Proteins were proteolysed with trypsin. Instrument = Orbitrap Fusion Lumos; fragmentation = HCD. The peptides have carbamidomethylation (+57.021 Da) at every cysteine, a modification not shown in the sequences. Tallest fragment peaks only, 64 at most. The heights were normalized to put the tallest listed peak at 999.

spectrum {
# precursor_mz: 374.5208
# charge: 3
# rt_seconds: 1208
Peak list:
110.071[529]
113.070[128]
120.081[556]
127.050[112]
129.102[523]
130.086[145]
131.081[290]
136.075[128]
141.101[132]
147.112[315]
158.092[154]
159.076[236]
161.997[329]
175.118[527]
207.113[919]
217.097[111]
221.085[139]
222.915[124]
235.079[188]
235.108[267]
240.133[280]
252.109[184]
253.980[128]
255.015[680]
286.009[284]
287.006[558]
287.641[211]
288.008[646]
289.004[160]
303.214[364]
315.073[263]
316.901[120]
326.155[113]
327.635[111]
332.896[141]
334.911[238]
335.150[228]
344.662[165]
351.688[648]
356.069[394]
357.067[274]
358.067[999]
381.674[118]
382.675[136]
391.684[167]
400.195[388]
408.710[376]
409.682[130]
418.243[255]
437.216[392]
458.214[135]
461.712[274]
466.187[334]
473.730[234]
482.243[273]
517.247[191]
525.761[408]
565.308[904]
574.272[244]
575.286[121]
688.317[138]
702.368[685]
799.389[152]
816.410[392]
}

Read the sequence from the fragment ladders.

With a charge of 3+, the precursor at m/z 374.5208 amounts to 1120.541 Da as a neutral molecule.

y series, read from the C-terminus, starting from water plus a proton (19.018):
y1 147.112: +128.094 = K
y2 303.214: +156.102 = R
y3 418.243: +115.029 = D
y4 565.308: +147.065 = F
y5 702.368: +137.060 = H
y6 816.410: +114.042 = N
Delta mass, final y ion to intact peptide (MH+): 305.14 = a gap (residues unknown)

These steps get as far as [305.14]NHFDRK, leaving the gaps open.

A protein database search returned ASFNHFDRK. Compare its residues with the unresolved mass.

ASF accounts for the 305.14 gap (calc. 305.138).
Calculated mass 1120.541 Da; observed 1120.541 Da.

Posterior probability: 99%
Peaks accounted for: 110.071 H immonium, 120.081 F immonium, 129.102 y1-18, 130.086 y1-17, 131.081 a2, 147.112 y1, 159.076 b2, 303.214 y2, 351.688 y5^2, 400.195 y6-17^2, 408.710 y6^2, 418.243 y3, 473.730 y7-17^2, 482.243 y7^2, 517.247 y8-17^2, 525.761 y8^2, 565.308 y4, 702.368 y5, 799.389 y6-17, 816.410 y6